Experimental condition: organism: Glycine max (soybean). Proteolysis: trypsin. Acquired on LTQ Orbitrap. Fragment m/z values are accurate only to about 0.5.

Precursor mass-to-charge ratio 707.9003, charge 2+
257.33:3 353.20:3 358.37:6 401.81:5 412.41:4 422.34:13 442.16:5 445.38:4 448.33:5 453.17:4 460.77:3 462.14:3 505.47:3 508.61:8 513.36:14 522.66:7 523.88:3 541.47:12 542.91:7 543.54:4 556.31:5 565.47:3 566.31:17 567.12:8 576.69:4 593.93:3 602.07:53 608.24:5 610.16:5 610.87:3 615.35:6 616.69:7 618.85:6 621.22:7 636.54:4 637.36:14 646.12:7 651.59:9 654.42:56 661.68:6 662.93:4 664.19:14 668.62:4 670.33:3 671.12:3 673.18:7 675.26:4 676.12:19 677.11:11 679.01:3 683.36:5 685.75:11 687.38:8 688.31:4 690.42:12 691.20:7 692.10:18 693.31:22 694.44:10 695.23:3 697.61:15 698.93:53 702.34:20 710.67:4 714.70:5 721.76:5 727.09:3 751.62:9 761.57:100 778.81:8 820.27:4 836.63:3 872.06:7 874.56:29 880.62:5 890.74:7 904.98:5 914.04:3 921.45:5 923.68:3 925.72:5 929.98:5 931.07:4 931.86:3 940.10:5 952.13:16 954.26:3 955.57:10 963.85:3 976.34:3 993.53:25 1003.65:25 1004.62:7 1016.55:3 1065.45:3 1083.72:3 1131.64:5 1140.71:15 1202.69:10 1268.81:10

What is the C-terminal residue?
Lysine, K.

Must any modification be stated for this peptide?
None to report.

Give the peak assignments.
- y(6)+, 761.57
- b(6)+, 654.42
- y(10)++, 602.07
- precursor-H2O++, 698.93
- y(7)+, 874.56
- b(9)+, 993.53
- y(8)+, 1003.65
- y(9)++, 566.31
- b(10)+, 1140.71
- b(6)-NH3+, 637.36
- a(5)+, 513.36
- y(3)+, 422.34
- b(5)+, 541.47
- y(10)+, 1202.69
- b(11)+, 1268.81
- b(7)+, 751.62
- y(11)++, 651.59
- y(8)+ 13C, 1004.62
- y(9)+, 1131.64
- b(8)+, 880.62
- b(4)+, 412.41

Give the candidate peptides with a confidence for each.
LVAQELPELFQK, probability 99%

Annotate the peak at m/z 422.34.
The annotation at m/z 422.34 is y(3)+, which stands for the last 3 residues (FQK), charge 1+.

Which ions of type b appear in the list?
b4, b5, b6, b7, b8, b9, b10 and b11.

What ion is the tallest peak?
Identity of m/z 761.57: y(6)+ - the last 6 residues (PELFQK), charge 1+.